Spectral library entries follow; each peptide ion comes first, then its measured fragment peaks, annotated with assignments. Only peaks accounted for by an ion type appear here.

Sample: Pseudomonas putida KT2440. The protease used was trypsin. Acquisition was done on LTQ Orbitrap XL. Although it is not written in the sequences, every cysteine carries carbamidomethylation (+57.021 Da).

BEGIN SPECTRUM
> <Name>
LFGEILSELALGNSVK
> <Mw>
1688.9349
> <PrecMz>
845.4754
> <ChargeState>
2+
120.081 ... 65.20 [imm. F]
129.102 ... 11.77 [y1-18]
147.112 ... 5.67 [y1]
233.164 ... 63.29 [a2]
261.159 ... 24.97 [b2]
300.155 ... 22.52 [int. GEI]
318.181 ... 19.35 [b3]
334.137 ... 5.84 [int. FGE]
419.229 ... 12.36 [a4]
447.220 ... 46.42 [b4]
504.277 ... 36.44 [y5]
560.307 ... 13.21 [b5]
617.361 ... 22.71 [y6]
688.395 ... 20.37 [y7]
801.487 ... 21.29 [y8]
930.522 ... 23.28 [y9]
1017.555 ... 100.00 [y10]
1130.640 ... 86.15 [y11]
1429.775 ... 23.87 [y14]
END SPECTRUM
P(correct): 0.99

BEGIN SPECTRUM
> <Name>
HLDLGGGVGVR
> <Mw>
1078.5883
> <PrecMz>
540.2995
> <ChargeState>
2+
110.071 ... 100.00 [imm. H]
175.118 ... 14.51 [y1]
223.154 ... 60.36 [a2]
251.149 ... 60.38 [b2]
366.175 ... 7.14 [b3]
531.295 ... 24.71 [precursor-18^2+]
601.337 ... 24.63 [y7]
714.421 ... 21.41 [y8]
829.449 ... 79.90 [y9]
942.534 ... 32.09 [y10]
END SPECTRUM
P(correct): 0.99

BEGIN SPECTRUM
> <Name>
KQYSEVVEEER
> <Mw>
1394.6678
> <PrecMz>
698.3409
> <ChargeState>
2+
175.118 ... 20.85 [y1]
239.150 ... 12.48 [b2-18]
240.134 ... 22.37 [b2-17]
257.161 ... 11.19 [b2]
304.160 ... 18.64 [y2]
562.249 ... 6.74 [y4]
625.287 ... 5.97 [y10-18^2+]
661.310 ... 13.74 [y5]
689.336 ... 3.36 [precursor-18^2+]
689.828 ... 19.87 [precursor-17^2+]
760.373 ... 14.04 [y6]
889.418 ... 11.58 [y7]
976.455 ... 40.90 [y8]
1139.517 ... 100.00 [y9]
1267.578 ... 32.72 [y10]
END SPECTRUM
P(correct): 0.99

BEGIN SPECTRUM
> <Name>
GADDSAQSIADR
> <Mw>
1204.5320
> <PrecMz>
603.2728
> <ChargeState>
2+
86.097 ... 44.26 [imm. L/I]
101.071 ... 41.21 [a2]
129.066 ... 58.74 [b2]
175.119 ... 100.00 [y1]
200.103 ... 36.56 [int. AQ]
244.093 ... 22.28 [b3]
361.183 ... 37.55 [y3]
474.267 ... 5.89 [y4]
561.300 ... 80.82 [y5]
689.361 ... 59.77 [y6]
760.396 ... 44.94 [y7]
847.429 ... 44.19 [y8]
END SPECTRUM
P(correct): 0.99